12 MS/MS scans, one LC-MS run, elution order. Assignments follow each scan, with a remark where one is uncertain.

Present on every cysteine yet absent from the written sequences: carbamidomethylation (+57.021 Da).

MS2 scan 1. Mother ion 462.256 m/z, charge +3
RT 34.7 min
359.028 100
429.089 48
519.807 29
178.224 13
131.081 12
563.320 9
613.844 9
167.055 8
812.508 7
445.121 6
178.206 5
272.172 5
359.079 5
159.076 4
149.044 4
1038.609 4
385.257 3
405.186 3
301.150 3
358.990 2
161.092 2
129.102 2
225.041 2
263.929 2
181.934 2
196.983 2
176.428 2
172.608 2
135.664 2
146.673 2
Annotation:
272.172	y2 +PR
385.257	y3 +L
812.508	y6 +GK[GG]K
1038.609	y8 +PE
519.807	y8++
563.320	y9++ +S
613.844	y10++ +T
159.076	b2 +SA
131.081	a2
Leading candidate: SATSPEGK[GG]KLPR
How sure: low
Not ruled out: SATSPEGKK[GG]LPR - low

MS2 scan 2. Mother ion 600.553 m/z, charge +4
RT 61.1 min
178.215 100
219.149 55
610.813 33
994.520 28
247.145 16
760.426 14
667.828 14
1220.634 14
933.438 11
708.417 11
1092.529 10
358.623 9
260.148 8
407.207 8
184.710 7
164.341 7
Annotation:
760.426	y6
994.520	y8 +AY
1220.634	y10 +PE
610.813	y10++
667.828	y11++ +N
247.145	b2 +FV
933.438	b15-NH3++
219.149	a2
Leading candidate: FVLK[GG]NYGENPEAYNEELKK
How sure: fairly high
Mods: a diglycine remnant of ubiquitin on K4; Calculated monoisotopic mass: 2398.1805 Da; Cleavages seen: 5 of 18

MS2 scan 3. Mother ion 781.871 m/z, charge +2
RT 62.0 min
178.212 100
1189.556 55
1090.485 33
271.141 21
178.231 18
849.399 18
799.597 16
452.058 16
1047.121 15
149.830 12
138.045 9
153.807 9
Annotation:
1090.485	y9
1189.556	y10 +V
Leading candidate: MK[GG]VELCSFSGYK
How sure: low

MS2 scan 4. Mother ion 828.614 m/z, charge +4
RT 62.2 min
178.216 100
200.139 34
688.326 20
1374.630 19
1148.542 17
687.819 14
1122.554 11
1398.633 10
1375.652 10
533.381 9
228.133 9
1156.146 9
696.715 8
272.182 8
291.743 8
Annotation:
1148.542	y9
1374.630	y11 +PE
687.819	y11++
688.326	y17+++
228.133	b2 +NI
200.139	a2
Leading candidate: NICEGGEEMDNKFGVEQPEGDEDLTK[GG]EK
How sure: low

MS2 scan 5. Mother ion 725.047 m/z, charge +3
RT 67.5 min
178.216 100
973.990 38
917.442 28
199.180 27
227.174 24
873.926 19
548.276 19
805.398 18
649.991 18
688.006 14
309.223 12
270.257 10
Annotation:
548.276	y4
805.398	y11++
873.926	y12++ +H
917.442	y13++ +S
973.990	y14++ +L
227.174	b2 +IL
199.180	a2
Leading candidate: ILLSHFNWDKEK[GG]LMER
How sure: low
Not ruled out: ILLSHFNWDK[GG]EKLMER - low

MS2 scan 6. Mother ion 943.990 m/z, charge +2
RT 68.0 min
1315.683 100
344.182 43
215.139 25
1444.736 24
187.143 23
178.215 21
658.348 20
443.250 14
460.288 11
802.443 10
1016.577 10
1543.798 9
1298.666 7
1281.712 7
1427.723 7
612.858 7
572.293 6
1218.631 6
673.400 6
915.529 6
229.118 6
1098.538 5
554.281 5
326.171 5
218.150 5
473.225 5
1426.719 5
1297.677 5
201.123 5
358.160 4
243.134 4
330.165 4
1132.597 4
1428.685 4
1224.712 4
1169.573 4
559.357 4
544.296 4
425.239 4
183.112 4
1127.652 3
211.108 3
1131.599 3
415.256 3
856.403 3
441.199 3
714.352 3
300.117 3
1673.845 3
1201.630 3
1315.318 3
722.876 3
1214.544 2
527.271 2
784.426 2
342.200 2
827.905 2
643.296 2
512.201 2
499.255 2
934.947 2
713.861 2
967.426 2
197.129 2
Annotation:
1315.683	y9
658.348	y9++
1444.736	y10 +E
722.876	y10++
229.118	b2 +DL
330.165	b3 +T
443.250	b4 +L
572.293	b5 +E
1297.677	y9-H2O
1298.666	y9-NH3
1426.719	y10-H2O
1427.723	y10-NH3
713.861	y10-H2O++
714.352	y10-NH3++
211.108	b2-H2O
425.239	b4-H2O
554.281	b5-H2O
201.123	a2
415.256	a4
544.296	a5
187.143	internal LT-CO
197.129	internal LT-H2O
215.139	internal LT
243.134	internal LE
326.171	internal TLE-H2O
344.182	internal TLE
473.225	internal TLEE
Leading candidate: DLTLEENQVK[GG]KYHR
How sure: low
Not ruled out: DLTLEENQVKK[GG]YHR - low

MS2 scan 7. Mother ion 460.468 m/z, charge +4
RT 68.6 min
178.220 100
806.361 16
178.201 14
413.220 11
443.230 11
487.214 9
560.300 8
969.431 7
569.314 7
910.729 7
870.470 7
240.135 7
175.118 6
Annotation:
175.118	y1 +R
413.220	y3 +HT
560.300	y4 +F
806.361	y6 +DM
969.431	y7 +Y
487.214	b3 +DK[GG]E
Leading candidate: DK[GG]EVGNLYDMFHTR
How sure: fairly high
Mods: a diglycine remnant of ubiquitin on K2; Calculated monoisotopic mass: 1837.8417 Da; Cleavages seen: 6 of 13

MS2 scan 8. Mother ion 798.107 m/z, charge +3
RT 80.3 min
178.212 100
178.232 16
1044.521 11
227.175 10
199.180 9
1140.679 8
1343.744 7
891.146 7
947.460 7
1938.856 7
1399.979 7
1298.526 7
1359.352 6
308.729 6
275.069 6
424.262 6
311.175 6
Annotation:
947.460	y8
1044.521	y9 +P
311.175	b3 +NPV
424.262	b4 +L
Leading candidate: NPVLLK[GG]ILSQQPVETEEVNK
How sure: low

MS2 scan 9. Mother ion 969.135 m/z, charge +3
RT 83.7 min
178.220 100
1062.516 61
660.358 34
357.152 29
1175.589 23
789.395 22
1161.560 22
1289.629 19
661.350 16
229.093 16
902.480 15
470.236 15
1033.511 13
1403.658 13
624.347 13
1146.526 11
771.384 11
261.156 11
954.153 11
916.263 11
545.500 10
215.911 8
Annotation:
660.358	y6
789.395	y7 +E
902.480	y8 +I
1062.516	y9 +C
1175.589	y10 +I
1289.629	y11 +N
229.093	b2 +NN
357.152	b3 +Q
470.236	b4 +L
771.384	y7-H2O
Leading candidate: NNQLDPTSK[GG]EDFLNICIEPDTISK
How sure: fairly high
Mods: a diglycine remnant of ubiquitin on K9; Calculated monoisotopic mass: 2904.3811 Da; Cleavages seen: 9 of 23

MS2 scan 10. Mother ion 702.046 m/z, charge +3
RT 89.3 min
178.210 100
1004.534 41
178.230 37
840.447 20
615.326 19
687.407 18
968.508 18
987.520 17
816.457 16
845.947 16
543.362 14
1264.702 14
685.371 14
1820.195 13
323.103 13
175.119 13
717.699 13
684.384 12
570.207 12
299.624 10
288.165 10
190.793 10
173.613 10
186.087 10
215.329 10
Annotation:
175.119	y1 +R
687.407	y6
816.457	y7 +E
1004.534	y9 +ST
1264.702	y11 +FL
615.326	b5
840.447	b7 +PQ
987.520	b8 +F
Leading candidate: AK[GG]LGMPQFLSTEAQSLLR
How sure: fairly high
Mods: a diglycine remnant of ubiquitin on K2; Calculated monoisotopic mass: 2103.1147 Da; Cleavages seen: 7 of 17

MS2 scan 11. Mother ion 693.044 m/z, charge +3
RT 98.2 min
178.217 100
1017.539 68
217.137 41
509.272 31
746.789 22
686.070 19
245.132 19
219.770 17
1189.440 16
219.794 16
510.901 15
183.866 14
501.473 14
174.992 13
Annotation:
1017.539	y9
509.272	y9++
245.132	b2 +MI
217.137	a2
Leading candidate: MIAEFK[GG]LIPGLNNLFDK
How sure: low

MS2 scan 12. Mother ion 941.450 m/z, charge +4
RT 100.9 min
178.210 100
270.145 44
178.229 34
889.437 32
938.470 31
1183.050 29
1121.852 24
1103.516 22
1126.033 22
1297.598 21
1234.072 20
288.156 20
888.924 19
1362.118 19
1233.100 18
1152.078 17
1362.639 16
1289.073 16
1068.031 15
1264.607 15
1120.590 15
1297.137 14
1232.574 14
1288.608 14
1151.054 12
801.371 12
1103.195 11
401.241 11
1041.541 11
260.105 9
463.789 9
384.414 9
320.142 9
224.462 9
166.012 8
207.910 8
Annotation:
888.924	y13++
938.470	y14++ +V
1068.031	y16++ +CV
1183.050	y18++ +DD
1232.574	y19++ +V
1362.118	y21++ +MQ
288.156	b3 +STV
401.241	b4 +I
270.145	b3-H2O
Leading candidate: STVIGPGELWMQVDDCVVAQNM[Oxidation]HELFLEK[GG]MR
How sure: low
Not ruled out: STVIGPGELWMQVDDCVVAQNMHELFLEK[GG]M[Oxidation]R - low

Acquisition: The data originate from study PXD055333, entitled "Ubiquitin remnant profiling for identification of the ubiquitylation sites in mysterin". The sample derives from Homo sapiens. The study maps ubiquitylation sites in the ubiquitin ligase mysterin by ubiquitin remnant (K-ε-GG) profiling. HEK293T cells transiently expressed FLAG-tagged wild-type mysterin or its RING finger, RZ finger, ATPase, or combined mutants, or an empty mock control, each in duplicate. Digestion protease: trypsin. The fragmentation method was HCD, and the measurements were made on Orbitrap Fusion Lumos.